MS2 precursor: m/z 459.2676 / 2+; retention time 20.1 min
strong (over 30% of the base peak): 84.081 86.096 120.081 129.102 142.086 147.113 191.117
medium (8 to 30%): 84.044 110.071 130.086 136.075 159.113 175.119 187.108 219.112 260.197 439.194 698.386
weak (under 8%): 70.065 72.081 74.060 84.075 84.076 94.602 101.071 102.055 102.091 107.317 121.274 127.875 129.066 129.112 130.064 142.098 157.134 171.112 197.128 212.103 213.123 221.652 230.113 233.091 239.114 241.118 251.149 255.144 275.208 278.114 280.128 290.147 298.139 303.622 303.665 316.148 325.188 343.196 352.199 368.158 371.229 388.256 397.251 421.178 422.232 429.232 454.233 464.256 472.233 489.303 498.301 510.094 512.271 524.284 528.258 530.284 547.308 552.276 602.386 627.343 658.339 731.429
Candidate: K[Carboxymethyl]ELTQIK (0.75)
Annotation:
y1 147.113
y2 260.197
y3 388.256
y4 489.303
y5 602.386
y6 731.429
b2 316.148
b3 429.232
b4 530.284
b5 658.339
y1-H2O 129.102
y1-NH3 130.086
y3-NH3 371.229
b2-H2O 298.139
b4-H2O 512.271
a1 159.113
internal LTQ-H2O 325.188
internal LTQ 343.196
Imm-T 74.060
Imm-E-H2O 84.044
Imm-K-NH3 84.081
Imm-L/I 86.096
Imm-Q 101.071
Imm-E 102.055

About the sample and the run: Species in the dataset: Caenorhabditis elegans and Homo sapiens. Proteins were cut into peptides with trypsin. These are HCD spectra acquired on Q Exactive HF.